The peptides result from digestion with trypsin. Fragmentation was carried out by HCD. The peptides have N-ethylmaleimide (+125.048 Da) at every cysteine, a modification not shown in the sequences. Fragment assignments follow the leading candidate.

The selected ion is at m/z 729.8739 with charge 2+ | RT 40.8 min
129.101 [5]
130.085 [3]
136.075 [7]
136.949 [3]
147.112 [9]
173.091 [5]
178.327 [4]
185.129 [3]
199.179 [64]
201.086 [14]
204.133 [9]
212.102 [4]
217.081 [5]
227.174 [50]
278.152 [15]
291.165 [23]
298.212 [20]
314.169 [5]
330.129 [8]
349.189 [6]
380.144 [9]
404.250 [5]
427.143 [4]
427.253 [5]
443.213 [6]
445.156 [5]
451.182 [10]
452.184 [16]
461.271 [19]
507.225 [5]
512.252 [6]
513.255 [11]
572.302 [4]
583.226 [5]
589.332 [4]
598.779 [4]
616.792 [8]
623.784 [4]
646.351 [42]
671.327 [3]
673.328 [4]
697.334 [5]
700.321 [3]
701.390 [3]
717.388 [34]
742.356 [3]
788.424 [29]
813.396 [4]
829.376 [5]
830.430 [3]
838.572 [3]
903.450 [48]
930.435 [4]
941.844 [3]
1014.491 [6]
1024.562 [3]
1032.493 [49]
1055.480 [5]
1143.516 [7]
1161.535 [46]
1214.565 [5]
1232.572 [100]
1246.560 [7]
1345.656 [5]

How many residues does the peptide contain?
Number of residues: 15.

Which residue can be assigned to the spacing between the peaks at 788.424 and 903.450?
The observed gap, 115.026, agrees with the residue mass of aspartate (D), 115.027.

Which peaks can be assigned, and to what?
147.112 y1 +K
204.133 y2 +G
291.165 y3 +S
404.250 y4 +L
461.271 y5 +G
589.332 y6 +Q
646.351 y7 +G
717.388 y8 +A
788.424 y9 +A
903.450 y10 +D
1032.493 y11 +E
1161.535 y12 +E
1232.572 y13 +A
616.792 y13 2+
1345.656 y14 +L
673.328 y14 2+
227.174 b2 +LL
298.212 b3 +A
427.253 b4 +E
671.327 b6 +ED
742.356 b7 +A
813.396 b8 +A
129.101 y1-H2O
130.085 y1-NH3
572.302 y6-NH3
1014.491 y11-H2O
1143.516 y12-H2O
1214.565 y13-H2O
199.179 a2
173.091 int(AE-CO)
185.129 int(LA)
201.086 int(AE)
314.169 int(LAE)
330.129 int(AEE)
443.213 int(LAEE)
445.156 int(AEED)

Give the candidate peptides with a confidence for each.
LLAEEDAAGQGLSGK (firm, 99%)

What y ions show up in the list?
y1, y2, y3, y4, y5, y6, y7, y8, y9, y10, y11, y12, y13 and y14.